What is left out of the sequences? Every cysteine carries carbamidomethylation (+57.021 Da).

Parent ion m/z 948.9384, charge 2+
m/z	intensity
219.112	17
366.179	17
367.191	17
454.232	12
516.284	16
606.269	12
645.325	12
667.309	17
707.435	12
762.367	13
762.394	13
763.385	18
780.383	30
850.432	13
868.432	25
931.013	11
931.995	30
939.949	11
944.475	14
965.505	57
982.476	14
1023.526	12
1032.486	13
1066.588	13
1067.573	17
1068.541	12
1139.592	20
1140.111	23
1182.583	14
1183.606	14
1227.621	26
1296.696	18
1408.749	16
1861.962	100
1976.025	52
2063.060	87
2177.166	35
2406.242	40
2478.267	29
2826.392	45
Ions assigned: 1227.62 (y11), 516.28 (y5), 944.48 (y9), 645.33 (y6), 606.27 (b6-CH4SO), 939.95 (p-H2O^2)
Assignment: FGFM[Oxidation]GNPWGELEGVANR
Assignment confidence: 90%
Next best: none found
PTMs: oxidation on M4
Elemental formula: C85H121N23O25S
Error: -0.1 ppm
Explained intensity: 9%
Backbone bonds with an ion: 4 of 16
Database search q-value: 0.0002
Measured neutral mass: 1895.862 Da

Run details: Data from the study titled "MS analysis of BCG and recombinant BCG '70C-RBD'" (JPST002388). Recorded for this sample: organism: Mycobacterium bovis BCG; medium: Sauton medium; extract: SDS-PAGE gel band, in-gel trypsin digest. Digestion was done with trypsin. Tandem mass spectra were obtained on TripleTOF 5600.